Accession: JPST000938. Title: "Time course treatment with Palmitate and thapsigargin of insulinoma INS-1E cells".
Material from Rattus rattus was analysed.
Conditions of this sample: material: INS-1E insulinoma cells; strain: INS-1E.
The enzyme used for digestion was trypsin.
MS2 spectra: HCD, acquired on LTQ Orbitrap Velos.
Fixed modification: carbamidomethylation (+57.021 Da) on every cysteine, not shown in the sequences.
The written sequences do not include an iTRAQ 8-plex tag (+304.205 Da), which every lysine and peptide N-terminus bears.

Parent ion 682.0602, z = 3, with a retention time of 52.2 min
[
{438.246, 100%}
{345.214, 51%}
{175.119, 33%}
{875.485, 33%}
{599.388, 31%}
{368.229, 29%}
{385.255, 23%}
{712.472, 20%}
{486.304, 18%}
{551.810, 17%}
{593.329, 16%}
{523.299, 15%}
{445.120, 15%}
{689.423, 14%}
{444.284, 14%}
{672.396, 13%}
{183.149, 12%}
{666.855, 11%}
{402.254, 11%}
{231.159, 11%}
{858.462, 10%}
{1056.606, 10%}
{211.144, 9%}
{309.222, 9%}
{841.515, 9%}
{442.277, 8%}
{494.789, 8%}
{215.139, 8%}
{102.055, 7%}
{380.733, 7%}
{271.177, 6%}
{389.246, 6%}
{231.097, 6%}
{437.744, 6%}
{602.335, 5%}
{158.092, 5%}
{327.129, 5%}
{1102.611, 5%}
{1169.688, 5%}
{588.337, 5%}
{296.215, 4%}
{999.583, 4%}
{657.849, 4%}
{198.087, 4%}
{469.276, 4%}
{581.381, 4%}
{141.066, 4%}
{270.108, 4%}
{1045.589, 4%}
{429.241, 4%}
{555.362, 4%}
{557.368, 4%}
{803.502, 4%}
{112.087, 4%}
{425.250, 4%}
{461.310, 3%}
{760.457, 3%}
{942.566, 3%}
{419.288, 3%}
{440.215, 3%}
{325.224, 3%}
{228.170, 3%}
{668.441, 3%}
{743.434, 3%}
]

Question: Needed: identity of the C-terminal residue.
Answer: R, that is, arginine.

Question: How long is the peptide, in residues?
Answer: Its length is 16 residues.

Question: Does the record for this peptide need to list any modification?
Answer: No reportable modification.

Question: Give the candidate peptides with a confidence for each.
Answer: RLDADLGGTEILTPLR
Probability correct: 99%

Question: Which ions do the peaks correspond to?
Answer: 438.246 [b5++] | 345.214 [b3++] | 175.119 [y1+] | 875.485 [b5+] | 599.388 [y5+] | 368.229 [y3-NH3+] | 385.255 [y3+] | 712.472 [y6+] | 486.304 [y4+] | 551.810 [b8++] | 593.329 [b9-H2O++] | 523.299 [b7++] | 689.423 [b3+] | 672.396 [b3-NH3+] | 183.149 [int(PL-CO)] | 666.855 [b10++] | 231.159 [b1++] | 858.462 [b5-NH3+] | 1056.606 [y10+] | 211.144 [int(PL)] | 841.515 [y7+] | 494.789 [b6++] | 215.139 [int(LT)] | 102.055 [immonium E] | 380.733 [b4++] | 271.177 [y2-NH3+] | 231.097 [int(TE)] | 602.335 [b9++] | 158.092 [y1-NH3+] | 1102.611 [b8+] | 1169.688 [y11+] | 999.583 [y9+] | 657.849 [b10-H2O++] | 469.276 [y4-NH3+] | 581.381 [y5-H2O+] | 1045.589 [b7+] | 429.241 [b5-H2O++] | 557.368 [b2-NH3+] | 112.087 [immonium R-NH3] | 461.310 [b1+] | 760.457 [b4+] | 942.566 [y8+] | 743.434 [b4-NH3+]

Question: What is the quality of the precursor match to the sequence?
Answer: The error is -2.1 ppm relative to the theoretical m/z of 682.0616.

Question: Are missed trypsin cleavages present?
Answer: Yes: after R1 (1 in all).

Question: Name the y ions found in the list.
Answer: y1, y3, y4, y5, y6, y7, y8, y9, y10 and y11.

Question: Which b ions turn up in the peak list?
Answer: b1, b3, b4, b5, b6, b7, b8, b9 and b10.